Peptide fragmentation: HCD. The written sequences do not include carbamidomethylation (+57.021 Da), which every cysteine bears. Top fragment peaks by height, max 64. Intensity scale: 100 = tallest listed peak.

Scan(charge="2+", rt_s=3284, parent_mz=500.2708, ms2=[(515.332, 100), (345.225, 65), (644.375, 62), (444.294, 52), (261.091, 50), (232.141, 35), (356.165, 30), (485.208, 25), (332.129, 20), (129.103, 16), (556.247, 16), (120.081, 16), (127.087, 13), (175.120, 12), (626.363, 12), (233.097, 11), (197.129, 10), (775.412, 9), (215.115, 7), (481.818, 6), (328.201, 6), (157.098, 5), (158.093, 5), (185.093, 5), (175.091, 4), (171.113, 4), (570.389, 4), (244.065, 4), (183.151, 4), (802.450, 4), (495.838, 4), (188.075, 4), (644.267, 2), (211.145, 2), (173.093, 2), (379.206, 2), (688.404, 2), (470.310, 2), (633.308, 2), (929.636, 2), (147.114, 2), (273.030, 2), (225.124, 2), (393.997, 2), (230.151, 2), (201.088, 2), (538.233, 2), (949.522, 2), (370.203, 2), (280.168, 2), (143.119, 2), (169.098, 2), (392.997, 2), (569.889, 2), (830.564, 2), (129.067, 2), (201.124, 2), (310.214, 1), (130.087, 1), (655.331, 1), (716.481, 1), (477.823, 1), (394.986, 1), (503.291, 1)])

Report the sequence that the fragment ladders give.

Charge 2+ and m/z 500.2708 put the neutral mass of the precursor at 998.527 Da.

With water plus a proton (19.018) as the starting point, the y ladder from the C-terminus reads:
y1 175.120: +156.102 = R
y2 232.141: +57.021 = G
y3 345.225: +113.084 = L/I
y4 444.294: +99.069 = V
y5 515.332: +71.038 = A
y6 644.375: +129.043 = E
y7 775.412: +131.037 = M
From the last y ion to the intact peptide (MH+): 224.12 = a stretch that the mass alone does not identify

The b series is read from the N-terminus and starts from a proton (1.007):
b? 225.124: +224.117 = a stretch that the mass alone does not identify
b? 356.165: +131.041 = M
b? 485.208: +129.043 = E
b? 556.247: +71.039 = A

The steps fix <224.117>MEAVLGR, where a mass stands for residues that they leave open. Leu and Ile weigh the same, so both are written L.

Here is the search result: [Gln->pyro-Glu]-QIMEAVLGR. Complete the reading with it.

[Gln->pyro-Glu]-QI weighs 224.116, for the gap of 224.117.
Peptide mass: 998.522 Da (calculated).

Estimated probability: 99%
Fragment assignments: 515.332 [y5], 345.225 [y3], 644.375 [y6], 444.294 [y4], 261.091 [internal ME], 232.141 [y2], 356.165 [b3], 485.208 [b4], 332.129 [internal MEA], 556.247 [b5], 175.120 [y1], 626.363 [y6-18], 233.097 [internal ME-28], 197.129 [a2], 775.412 [y7], 215.115 [y2-17], 328.201 [y3-17], 158.093 [y1-17], 171.113 [internal AV], 173.093 [internal EA-28], 379.206 [y7-18^2+], 225.124 [b2], 201.088 [internal EA], 538.233 [b5-18], 143.119 [internal AV-28]